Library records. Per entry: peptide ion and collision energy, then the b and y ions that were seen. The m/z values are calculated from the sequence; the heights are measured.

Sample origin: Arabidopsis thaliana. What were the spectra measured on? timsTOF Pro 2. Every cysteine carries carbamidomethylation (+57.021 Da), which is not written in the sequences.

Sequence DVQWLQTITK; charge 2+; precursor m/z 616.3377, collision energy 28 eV
889.5142 [100] (y7),
343.1612 [55] (b3),
529.2405 [54] (b4),
703.4349 [49] (y6),
361.2445 [47] (y3),
462.2922 [38] (y4),
1017.5728 [34] (y8),
642.3246 [32] (b5),
590.3508 [22] (y5)

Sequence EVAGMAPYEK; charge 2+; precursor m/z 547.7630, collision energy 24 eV
795.3705 [100] (y7),
607.3086 [82] (y5),
536.2715 [62] (y4),
357.1768 [61] (b4),
866.4077 [59] (y8),
738.3491 [26] (y6)

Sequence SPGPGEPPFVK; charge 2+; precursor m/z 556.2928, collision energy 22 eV
870.4720 [100] (y8),
587.3552 [92] (y5),
246.1812 [77] (y2),
773.4192 [63] (y7),
927.4935 [49] (y9),
965.4727 [41] (b10)

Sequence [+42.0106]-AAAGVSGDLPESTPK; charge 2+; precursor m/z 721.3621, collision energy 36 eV
658.3406 [100] (y6),
313.1506 [63] (b4),
256.1292 [59] (b3),
943.4731 [52] (y9),
432.2453 [44] (y4),
561.2878 [44] (y5),
771.4247 [41] (y7),
1030.5051 [36] (y10),
784.3835 [27] (b9),
886.4517 [26] (y8),
1186.5950 [19] (y12),
1129.5735 [18] (y11)

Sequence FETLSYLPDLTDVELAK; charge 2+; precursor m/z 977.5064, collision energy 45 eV
741.3454 [100] (b6),
1463.7628 [46] (y13),
888.5037 [40] (y8),
1100.5834 [39] (y10),
578.2820 [38] (b5),
378.1660 [35] (b3),
1179.5933 [32] (b10),
775.4196 [23] (y7),
1213.6675 [15] (y11),
854.4294 [9] (b7),
674.3719 [8] (y6)

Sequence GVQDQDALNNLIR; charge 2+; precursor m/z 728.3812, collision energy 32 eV
400.1827 [100] (b4),
742.4570 [68] (y6),
629.3729 [65] (y5),
928.5211 [55] (y8),
813.4941 [48] (y7),
515.3300 [47] (y4),
1056.5796 [38] (y9),
528.2413 [33] (b5),
1171.6066 [32] (y10),
827.3894 [23] (b8)